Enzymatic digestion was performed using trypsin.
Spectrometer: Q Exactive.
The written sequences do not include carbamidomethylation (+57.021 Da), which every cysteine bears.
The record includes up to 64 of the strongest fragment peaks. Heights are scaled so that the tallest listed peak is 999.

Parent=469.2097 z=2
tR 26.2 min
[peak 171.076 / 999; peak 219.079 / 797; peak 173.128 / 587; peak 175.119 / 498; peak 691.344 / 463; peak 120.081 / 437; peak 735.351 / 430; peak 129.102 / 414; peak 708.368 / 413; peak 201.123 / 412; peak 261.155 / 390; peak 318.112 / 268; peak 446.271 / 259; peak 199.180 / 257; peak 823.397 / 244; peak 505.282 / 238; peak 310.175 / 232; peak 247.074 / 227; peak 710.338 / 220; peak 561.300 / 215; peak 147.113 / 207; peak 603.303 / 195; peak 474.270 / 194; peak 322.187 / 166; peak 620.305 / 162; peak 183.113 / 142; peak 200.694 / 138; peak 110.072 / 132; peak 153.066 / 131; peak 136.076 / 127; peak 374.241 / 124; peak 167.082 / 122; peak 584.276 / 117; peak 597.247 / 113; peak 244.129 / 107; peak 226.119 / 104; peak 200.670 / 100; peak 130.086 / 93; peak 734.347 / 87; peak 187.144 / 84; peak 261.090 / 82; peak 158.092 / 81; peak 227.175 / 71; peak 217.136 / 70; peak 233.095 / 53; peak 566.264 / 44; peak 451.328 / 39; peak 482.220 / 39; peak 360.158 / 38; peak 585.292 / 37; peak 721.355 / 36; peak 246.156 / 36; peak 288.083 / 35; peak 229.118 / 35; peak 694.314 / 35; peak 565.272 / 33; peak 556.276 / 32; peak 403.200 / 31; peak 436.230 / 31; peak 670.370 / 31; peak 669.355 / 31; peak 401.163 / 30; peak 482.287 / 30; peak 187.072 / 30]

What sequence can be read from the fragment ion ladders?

The precursor, m/z 469.2097 with charge state 2+, has neutral mass 936.405 Da.

With water plus a proton (19.018) as the starting point, the y ladder from the C-terminus reads:
y1 147.113: +128.095 = K
y2 261.155: +114.042 = N
y3 374.241: +113.086 = L/I
y4 505.282: +131.041 = M
y5 620.305: +115.023 = D
y6 691.344: +71.039 = A
Gap from the last y ion to MH+: 246.07 = maybe D + M; order not shown

b series (read from the N-terminus; start 1.007, a proton):
b2 247.074: +246.067 = maybe D + M; order not shown
b3 318.112: +71.038 = A

That gives <246.067>ADMLNK; these steps do not settle the rest. Any L could be I.

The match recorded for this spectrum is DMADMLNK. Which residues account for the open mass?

DM weighs 246.067, for the gap of 246.067.
Its calculated mass is 936.404 Da, and the precursor gives 936.405.

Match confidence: 0.99
Fragment matches: 147.113 [y(1)+], 261.155 [y(2)+], 374.241 [y(3)+], 505.282 [y(4)+], 620.305 [y(5)+], 691.344 [y(6)+], 247.074 [b(2)+], 318.112 [b(3)+], 129.102 [y(1)-H2O+], 130.086 [y(1)-NH3+], 244.129 [y(2)-NH3+], 219.079 [a(2)+], 360.158 [DML internal]